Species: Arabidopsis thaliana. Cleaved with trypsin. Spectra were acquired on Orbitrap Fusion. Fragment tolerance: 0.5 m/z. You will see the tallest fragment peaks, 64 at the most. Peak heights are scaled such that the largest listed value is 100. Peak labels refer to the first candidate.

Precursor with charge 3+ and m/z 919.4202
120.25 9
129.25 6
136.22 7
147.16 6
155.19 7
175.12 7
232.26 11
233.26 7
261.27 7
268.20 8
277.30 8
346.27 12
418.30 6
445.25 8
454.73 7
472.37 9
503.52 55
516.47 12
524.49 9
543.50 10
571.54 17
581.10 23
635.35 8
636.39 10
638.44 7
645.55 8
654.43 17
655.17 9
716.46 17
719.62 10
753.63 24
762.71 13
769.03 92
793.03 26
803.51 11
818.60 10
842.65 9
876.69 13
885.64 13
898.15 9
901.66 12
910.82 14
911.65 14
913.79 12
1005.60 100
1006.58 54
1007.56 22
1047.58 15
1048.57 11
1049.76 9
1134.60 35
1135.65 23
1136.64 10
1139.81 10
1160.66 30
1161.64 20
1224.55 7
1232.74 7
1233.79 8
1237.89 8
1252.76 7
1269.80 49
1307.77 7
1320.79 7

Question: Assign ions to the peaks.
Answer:
- y1+, 175.12
- y2+, 232.26
- y4+, 418.30
- y6+, 636.39
- y9++, 454.73
- y10+, 1005.60
- y10++, 503.52
- y11+, 1134.60
- y12+, 1233.79
- y13+, 1320.79
- b9+, 1047.58
- b9++, 524.49
- b10+, 1160.66
- b10++, 581.10
- b11+, 1307.77
- b11++, 654.43
- b13++, 762.71
- b13-H2O++, 753.63
- b6+ or y14-H2O++, 716.46
- b15++ or y24+++, 876.69
- prec-H2O+++, 913.79
- immonium F, 120.25
- y10+ M+1, 1006.58
- b9+ M+1, 1048.57
- y11+ M+1, 1135.65
- b10+ M+1, 1161.64

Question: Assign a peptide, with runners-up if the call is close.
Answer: EDDREAPSFLFESVEPGSQMSSVGR (very high, 99%)

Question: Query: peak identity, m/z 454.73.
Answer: Ion y9++ is the peak at m/z 454.73: the last 9 residues (GSQMSSVGR), charge 2+.

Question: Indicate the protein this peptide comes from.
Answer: Anthranilate synthase alpha subunit 1, chloroplastic (ASA1, P32068), residues 103 to 127 (not unique: other genes encoding it, 3).

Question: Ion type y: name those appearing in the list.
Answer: y1, y2, y4, y6, y9, y10, y11, y12 and y13.

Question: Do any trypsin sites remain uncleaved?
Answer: The number of missed sites is 1: after R4.